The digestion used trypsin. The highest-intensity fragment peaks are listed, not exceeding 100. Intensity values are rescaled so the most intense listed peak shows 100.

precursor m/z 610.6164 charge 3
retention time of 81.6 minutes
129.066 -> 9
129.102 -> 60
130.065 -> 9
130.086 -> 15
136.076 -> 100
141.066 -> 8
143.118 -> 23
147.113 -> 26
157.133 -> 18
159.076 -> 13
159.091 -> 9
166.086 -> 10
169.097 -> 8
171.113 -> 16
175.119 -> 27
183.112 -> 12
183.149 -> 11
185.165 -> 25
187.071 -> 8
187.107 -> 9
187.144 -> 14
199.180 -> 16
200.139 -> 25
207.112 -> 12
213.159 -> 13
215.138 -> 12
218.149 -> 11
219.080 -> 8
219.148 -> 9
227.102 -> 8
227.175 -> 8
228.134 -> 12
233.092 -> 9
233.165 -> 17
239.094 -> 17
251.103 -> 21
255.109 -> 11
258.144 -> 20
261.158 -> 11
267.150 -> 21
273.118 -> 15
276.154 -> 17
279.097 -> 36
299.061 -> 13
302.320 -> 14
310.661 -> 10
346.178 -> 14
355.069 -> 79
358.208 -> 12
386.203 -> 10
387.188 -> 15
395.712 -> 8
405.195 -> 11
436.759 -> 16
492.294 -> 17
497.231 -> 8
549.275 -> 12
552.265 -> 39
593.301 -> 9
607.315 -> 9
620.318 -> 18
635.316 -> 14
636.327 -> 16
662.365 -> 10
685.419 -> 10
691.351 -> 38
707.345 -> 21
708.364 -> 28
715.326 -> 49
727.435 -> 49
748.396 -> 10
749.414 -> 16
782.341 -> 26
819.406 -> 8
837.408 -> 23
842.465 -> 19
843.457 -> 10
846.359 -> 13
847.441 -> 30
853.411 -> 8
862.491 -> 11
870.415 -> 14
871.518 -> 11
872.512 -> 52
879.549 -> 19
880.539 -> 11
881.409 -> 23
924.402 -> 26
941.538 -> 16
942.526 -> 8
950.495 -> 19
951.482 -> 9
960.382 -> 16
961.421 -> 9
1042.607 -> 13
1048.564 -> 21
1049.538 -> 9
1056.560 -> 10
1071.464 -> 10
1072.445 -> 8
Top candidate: GTNIQVGAENMYFEEK (near certain)
Formula: C79H120N20O28S
Theoretical neutral mass: 1828.8302 Da
Bonds covered: 9 of 15
Neutral mass: 1828.827 Da
Fragment annotation: 147.11 is y1, 276.15 is y2, 405.20 is y3, 552.27 is y4, 715.33 is y5, 846.36 is y6, 159.08 is b2, 273.12 is b3, 386.20 is b4, 129.10 is y1-18, 130.09 is y1-17, 258.14 is y2-18, 130.07 is y2-17(2+), 387.19 is y3-18, 141.07 is b2-18, 255.11 is b3-18, 497.23 is b5-17, 853.41 is b9-17, 358.21 is a4, 228.13 is internal VGA, 136.08 is imm Y
Looks chimeric with: HVSPAGAAVGLPLTETLAK/3 at m/z 611.35, with 218.15 is y2, 549.28 is b6, 662.37 is y6, 691.35 is b8, 847.44 is b10, 1042.61 is y10